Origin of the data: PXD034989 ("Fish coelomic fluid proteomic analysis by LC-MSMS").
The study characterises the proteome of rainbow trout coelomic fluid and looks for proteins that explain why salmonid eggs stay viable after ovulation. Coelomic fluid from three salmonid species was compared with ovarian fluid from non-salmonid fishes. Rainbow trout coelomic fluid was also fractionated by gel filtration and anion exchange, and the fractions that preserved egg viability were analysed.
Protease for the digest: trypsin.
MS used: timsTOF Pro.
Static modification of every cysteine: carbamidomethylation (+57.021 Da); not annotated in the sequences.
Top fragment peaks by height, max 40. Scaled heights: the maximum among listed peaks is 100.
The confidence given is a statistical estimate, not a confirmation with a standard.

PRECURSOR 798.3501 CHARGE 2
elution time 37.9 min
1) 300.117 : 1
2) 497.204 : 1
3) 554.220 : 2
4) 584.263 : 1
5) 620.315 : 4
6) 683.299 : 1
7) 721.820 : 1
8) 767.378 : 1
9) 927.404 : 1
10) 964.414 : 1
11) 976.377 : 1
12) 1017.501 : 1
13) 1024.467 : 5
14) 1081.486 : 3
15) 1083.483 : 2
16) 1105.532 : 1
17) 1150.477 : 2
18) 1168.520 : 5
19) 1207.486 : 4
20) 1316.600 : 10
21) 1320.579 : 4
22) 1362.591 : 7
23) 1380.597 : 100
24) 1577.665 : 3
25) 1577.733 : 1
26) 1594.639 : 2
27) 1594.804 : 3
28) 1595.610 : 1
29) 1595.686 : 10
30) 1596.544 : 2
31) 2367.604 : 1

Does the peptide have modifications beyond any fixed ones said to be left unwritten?
Yes, namely oxidation on M11.

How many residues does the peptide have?
Length: 14 residues.

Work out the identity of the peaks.
620.315 is y(5)+ | 767.378 is y(6)+ +F | 927.404 is y(7)+ +C | 1024.467 is y(8)+ +P | 1081.486 is y(9)+ +G | 1168.520 is y(10)+ +S | 1380.597 is y(12)+ +PD | 976.377 is b(9)+ | 1316.600 is y(12)-CH4SO+ | 1362.591 is y(12)-H2O+ | 554.220 is b(6)-H2O+ | 1595.686 is precursor+ | 300.117 is int PDS

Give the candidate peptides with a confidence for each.
SQPDSGPCFGM[Oxidation]LQR
Est. probability: 99%

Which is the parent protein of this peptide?
Protein AMBP (ambp, A0A6P6KS87, Carassius auratus), residues 230 to 243; number of other genes with the same peptide: 8.

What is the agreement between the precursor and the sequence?
Calc. m/z 798.3507, error -0.7 ppm.

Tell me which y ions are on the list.
y5, y6, y7, y8, y9, y10 and y12.

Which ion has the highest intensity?
The ion at m/z 1380.597 is y(12)+, corresponding to the last 12 residues (PDSGPCFGMLQR), charge 1+.